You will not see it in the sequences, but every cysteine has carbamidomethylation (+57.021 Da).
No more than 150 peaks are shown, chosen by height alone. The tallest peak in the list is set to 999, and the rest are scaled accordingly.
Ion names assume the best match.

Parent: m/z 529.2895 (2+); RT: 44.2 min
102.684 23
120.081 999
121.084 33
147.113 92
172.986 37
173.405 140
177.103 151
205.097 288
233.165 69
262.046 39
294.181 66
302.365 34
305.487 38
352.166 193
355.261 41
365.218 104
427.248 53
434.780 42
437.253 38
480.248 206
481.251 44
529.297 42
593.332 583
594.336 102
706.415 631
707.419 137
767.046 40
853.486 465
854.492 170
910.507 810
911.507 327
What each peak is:
- F immonium, 120.081
- F immonium 13C, 121.084
- y1, 147.113
- a2, 177.103
- b2, 205.097
- y2, 294.181
- b3, 352.166
- y3, 365.218
- y7^2, 427.248
- y4, 480.248
- y4 13C, 481.251
- y5, 593.332
- y5 13C, 594.336
- y6, 706.415
- y6 13C, 707.419
- y7, 853.486
- y7 13C, 854.492
- y8, 910.507
- y8 13C, 911.507
Best candidate: FGFLLDAFK, probability 99%
PTMs: none
Formula: C54H76N10O12
Mass error: +0.0 ppm
Cleavages seen: 8 of 8
Order taken from the database: none

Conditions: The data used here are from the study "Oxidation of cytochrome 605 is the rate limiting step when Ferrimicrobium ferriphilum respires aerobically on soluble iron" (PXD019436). Species of origin: Ferrimicrobium acidiphilum DSM 19497. Conditions of this sample: strain: DSM 19497; material: cells. Peptides were generated by digestion with trypsin. Setup: Orbitrap Fusion, HCD.